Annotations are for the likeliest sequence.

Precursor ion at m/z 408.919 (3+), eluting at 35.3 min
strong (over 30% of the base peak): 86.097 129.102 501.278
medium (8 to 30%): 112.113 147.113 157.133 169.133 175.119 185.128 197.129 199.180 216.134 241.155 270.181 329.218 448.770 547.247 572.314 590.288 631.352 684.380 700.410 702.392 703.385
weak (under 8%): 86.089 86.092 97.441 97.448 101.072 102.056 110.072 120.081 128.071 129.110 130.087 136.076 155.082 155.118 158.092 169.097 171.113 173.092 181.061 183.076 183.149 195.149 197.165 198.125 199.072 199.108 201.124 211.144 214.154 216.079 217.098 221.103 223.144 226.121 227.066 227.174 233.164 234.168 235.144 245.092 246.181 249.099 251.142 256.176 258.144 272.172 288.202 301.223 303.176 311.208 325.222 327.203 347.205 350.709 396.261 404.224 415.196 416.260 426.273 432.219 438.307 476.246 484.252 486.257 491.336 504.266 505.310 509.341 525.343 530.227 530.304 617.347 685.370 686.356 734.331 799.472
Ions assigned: 86.097 -> imm(L/I); 101.072 -> imm(Q); 158.092 -> y1-NH3; 175.119 -> y1; 198.125 -> b2-H2O; 199.108 -> b2-NH3; 216.134 -> b2; 251.142 -> y4^2; 301.223 -> a3; 303.176 -> y2; 311.208 -> b3-H2O; 325.222 -> int PVK; 329.218 -> b3; 350.709 -> y6^2; 396.261 -> int PVKA; 404.224 -> y3; 426.273 -> b4; 438.307 -> int KIPV; 448.770 -> y8^2; 484.252 -> y4-NH3; 501.278 -> y4; 505.310 -> y9^2; 525.343 -> b5; 572.314 -> y5; 700.410 -> y6; 799.472 -> y7
Hits:
1. SKIPVKAPTQR (confidence 99%)
Modifications: none | Monoisotopic mass: 1223.7350 Da | Backbone bonds with an ion: 9 of 10 | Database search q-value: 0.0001 | From protein: Ankyrin-2 (Ank2, Q8C8R3) | Position in protein: 3299-3309 | Organism: Mus musculus | Neutral mass: 1223.735 Da | Order not shown by the fragments: S1-K2

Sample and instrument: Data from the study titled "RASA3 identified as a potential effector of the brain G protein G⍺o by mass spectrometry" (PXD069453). This one is from Mus musculus. Cleaved with trypsin. Spectra were recorded on Q Exactive Plus using HCD fragmentation.